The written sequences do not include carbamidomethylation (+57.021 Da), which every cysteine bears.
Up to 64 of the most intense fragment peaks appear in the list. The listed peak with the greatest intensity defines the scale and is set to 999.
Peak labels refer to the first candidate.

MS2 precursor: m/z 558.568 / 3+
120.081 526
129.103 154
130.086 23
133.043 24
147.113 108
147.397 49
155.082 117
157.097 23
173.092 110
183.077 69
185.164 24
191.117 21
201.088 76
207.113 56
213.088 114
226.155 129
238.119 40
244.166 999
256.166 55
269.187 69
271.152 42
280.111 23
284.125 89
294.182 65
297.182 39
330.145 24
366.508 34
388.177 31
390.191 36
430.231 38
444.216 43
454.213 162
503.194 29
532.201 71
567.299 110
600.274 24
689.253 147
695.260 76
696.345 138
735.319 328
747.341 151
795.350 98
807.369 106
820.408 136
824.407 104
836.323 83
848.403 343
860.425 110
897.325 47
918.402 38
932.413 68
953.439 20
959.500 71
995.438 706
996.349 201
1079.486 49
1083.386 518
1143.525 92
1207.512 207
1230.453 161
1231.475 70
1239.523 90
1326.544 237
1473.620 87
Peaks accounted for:
* 147.113 = y_1 +K
* 244.166 = y_2 +P
* 430.231 = y_4 +AD
* 795.350 = y_7 +YSD
* 932.413 = y_8 +H
* 1079.486 = y_9 +F
* 1239.523 = y_10 +C
* 1326.544 = y_11 +S
* 1473.620 = y_12 +F
* 201.088 = b_2 +EA
* 129.103 = y_1-H2O
* 130.086 = y_1-NH3
* 226.155 = y_2-H2O
* 183.077 = b_2-H2O
* 330.145 = b_3-H2O
* 173.092 = a_2
* 284.125 = internal ADP
* 532.201 = internal SCFH
* 120.081 = Imm-F
* 133.043 = Imm-C(cam)
Ranking: {"EAFSCFHYSDADPK": "99%"}
Modified residues: only the fixed ones
Theoretical neutral mass: 1672.6828 Da
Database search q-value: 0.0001
Precursor neutral mass: 1672.682 Da

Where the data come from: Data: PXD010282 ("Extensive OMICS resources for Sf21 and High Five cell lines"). The study's record names Spodoptera frugiperda and Trichoplusia ni. Sample details: strain: High Five; material: cells; extract: tryptic peptides, high pH reversed-phase prefractionated; method: MaxQuant Andromeda peak list, HCD FTMS. Digestion of the proteins employed trypsin. Where isotope peaks gave a fragment's charge, it was converted to its singly charged m/z.